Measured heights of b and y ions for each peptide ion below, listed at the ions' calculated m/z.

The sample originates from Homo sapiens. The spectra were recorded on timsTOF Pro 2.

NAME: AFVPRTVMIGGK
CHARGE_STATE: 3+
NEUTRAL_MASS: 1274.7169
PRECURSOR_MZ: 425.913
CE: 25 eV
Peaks
* 261.156;740 [y3]
* 318.181;786 [b3]
* 479.779;1000 [y9^2+]
* 508.292;687 [b9^2+]
* 529.313;679 [y10^2+]
* 565.313;939 [b11^2+]
* 672.383;878 [b6]
* 705.396;450 [y7]
* 902.492;450 [b8]
* 958.550;679 [y9]

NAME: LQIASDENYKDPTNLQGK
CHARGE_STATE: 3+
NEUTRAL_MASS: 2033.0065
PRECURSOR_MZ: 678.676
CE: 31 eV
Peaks
* 242.150;582 [b2]
* 332.193;199 [y3]
* 355.234;225 [b3]
* 436.727;421 [y8^2+]
* 500.775;332 [y9^2+]
* 513.303;360 [b5]
* 559.320;259 [y5]
* 639.304;239 [b11^2+]
* 757.373;323 [b7]
* 757.420;152 [y7]
* 761.363;197 [y13^2+]
* 804.879;348 [y14^2+]
* 840.397;447 [y15^2+]
* 872.447;115 [y8]
* 896.939;1000 [y16^2+]
* 944.458;267 [b17^2+]
* 960.969;354 [y17^2+]
* 1000.542;225 [y9]
* 1034.479;53 [b9]
* 1277.648;185 [y11]

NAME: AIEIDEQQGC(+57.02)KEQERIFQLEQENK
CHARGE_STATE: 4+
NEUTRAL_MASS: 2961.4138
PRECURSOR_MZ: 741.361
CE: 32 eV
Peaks
* 314.171;342 [b3]
* 390.198;293 [y3]
* 647.299;268 [y5]
* 717.373;484 [y11^2+]
* 760.384;488 [y6]
* 888.442;159 [y7]
* 927.442;1000 [b8]
* 964.463;435 [b16^2+]
* 984.463;549 [b9]
* 1146.556;49 [y18^2+]